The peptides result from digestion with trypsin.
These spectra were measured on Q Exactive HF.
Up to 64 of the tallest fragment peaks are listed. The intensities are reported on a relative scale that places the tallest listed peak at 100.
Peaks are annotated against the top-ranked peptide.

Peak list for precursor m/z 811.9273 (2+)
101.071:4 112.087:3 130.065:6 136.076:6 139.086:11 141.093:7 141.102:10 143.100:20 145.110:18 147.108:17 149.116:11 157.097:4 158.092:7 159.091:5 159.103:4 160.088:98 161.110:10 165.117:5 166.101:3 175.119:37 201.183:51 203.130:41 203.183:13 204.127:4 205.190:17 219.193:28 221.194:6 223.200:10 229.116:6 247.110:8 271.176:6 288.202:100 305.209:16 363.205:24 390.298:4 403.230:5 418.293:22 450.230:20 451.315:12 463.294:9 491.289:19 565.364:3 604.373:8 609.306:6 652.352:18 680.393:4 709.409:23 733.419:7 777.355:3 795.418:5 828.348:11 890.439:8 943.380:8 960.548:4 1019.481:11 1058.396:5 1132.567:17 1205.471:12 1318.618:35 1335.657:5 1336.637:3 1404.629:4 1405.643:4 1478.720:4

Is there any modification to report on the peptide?
Yes, list an iTRAQ 8-plex tag on the N-terminus.

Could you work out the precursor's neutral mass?
Applying (m/z − 1.00728) × 2 yields 1621.840 Da.

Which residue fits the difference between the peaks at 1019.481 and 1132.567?
The residue matching the gap of 113.086 is leucine or isoleucine (L/I), residue mass 113.084.

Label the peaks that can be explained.
175.119 (y1 +R), 288.202 (y2 +I), 403.230 (y3 +D), 777.355 (y6 +NME), 890.439 (y7 +L), 1019.481 (y8 +E), 1132.567 (y9 +I), 491.289 (b1 +[iTRAQ8plex]-W), 604.373 (b2 +I), 733.419 (b3 +E), 960.548 (b5 +LN), 1335.657 (b8 +MED), 158.092 (y1-NH3), 271.176 (y2-NH3), 1318.618 (b8-NH3), 463.294 (a1), 112.087 (Imm-R-NH3), 159.091 (Imm-W)

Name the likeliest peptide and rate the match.
[iTRAQ8plex]-WIELNMEDIR
Probability: 0.99
Lower-ranked matches: -